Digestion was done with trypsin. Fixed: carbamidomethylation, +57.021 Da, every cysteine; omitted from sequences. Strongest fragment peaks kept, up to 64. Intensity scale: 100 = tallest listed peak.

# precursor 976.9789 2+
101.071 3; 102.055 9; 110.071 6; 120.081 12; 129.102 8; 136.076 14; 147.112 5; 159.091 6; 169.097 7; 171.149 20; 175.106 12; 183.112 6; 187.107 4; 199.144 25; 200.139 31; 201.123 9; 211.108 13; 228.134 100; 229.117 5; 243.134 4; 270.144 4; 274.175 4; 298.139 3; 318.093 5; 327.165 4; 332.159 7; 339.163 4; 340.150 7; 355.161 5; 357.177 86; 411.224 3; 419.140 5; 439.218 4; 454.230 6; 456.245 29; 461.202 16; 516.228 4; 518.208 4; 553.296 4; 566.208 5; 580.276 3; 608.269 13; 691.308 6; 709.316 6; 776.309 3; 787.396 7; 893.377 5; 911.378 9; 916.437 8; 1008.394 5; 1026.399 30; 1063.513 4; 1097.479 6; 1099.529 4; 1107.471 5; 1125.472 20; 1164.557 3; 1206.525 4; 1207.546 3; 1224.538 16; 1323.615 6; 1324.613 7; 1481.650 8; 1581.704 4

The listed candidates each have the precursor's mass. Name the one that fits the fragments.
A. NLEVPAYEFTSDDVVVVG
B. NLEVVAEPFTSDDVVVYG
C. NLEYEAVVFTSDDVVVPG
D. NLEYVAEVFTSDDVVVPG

Chosen: A (NLEVPAYEFTSDDVVVVG). Matched b and y ions: 11 for A, 3 for B, 3 for C and 3 for D.

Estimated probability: 99%
Ion assignments: imm(E) 102.06; imm(F) 120.08; imm(Y) 136.08; internal PA 169.10; internal VV-CO 171.15; y2 175.11; internal VV 199.14; a2 200.14; internal EV-CO 201.12; b2-NH3 211.11; b2 228.13; internal EV 229.12; internal LE 243.13; y3 274.18; internal SDD 318.09; internal PAY 332.16; b3-H2O 339.16; b3-NH3 340.15; b3 357.18; internal TSDD 419.14; b4-NH3 439.22; b4 456.25; internal PAYE 461.20; b5 553.30; internal PAYEF 608.27; internal PAYEFT 709.32; b7 787.40; b8 916.44; b9 1063.51; b10 1164.56; b13 1481.65